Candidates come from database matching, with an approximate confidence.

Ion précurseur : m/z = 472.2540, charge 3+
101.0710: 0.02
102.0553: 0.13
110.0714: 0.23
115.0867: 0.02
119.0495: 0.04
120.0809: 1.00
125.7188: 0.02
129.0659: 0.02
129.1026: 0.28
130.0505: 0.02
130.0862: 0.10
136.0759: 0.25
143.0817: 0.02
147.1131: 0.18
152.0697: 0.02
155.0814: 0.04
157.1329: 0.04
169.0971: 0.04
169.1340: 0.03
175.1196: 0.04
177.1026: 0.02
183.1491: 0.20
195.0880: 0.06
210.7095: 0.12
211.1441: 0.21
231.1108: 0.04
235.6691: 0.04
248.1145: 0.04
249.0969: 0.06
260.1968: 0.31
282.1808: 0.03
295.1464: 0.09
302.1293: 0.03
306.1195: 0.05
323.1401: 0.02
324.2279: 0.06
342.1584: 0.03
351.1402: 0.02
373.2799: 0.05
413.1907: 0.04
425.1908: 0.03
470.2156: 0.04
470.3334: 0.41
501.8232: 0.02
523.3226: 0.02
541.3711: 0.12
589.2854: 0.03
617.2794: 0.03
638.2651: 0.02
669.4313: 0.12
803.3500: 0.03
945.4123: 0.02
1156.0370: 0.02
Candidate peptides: {"FQHGFEGAAPILK": 0.99}
PTMs: none
Mass error: -0.2 ppm
Matched intensity: 78%
Bonds covered: 10 of 12
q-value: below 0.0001
Taxon: Bacillus subtilis
Neutral mass: 1413.740 Da
Peak annotations: 120.08 (immonium F) | 470.33 (y4) | 260.20 (y2) | 129.10 (y1-H2O) | 110.07 (immonium H) | 211.14 (internal PI) | 183.15 (internal PI-CO) | 147.11 (y1) | 102.06 (immonium E) | 669.43 (y7) | 541.37 (y5) | 130.09 (y1-NH3) | 324.23 (internal PIL) | 195.09 (internal HG) | 373.28 (y3) | 169.10 (internal AP) | 470.22 (b4) | 413.19 (b3) | 235.67 (y4 2+) | 803.35 (b7) | 342.16 (internal HGF) | 617.28 (b5) | 589.29 (a5) | 282.18 (internal API) | 945.41 (b9) | 129.07 (internal GA) | 115.09 (internal AA-CO) | 143.08 (internal AA) | 101.07 (immonium Q)

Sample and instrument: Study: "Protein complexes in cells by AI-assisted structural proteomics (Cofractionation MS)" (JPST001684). The sample analysed here came from Bacillus subtilis subsp. subtilis str. 168. The protease used was trypsin. The instrument in this experiment was Q Exactive.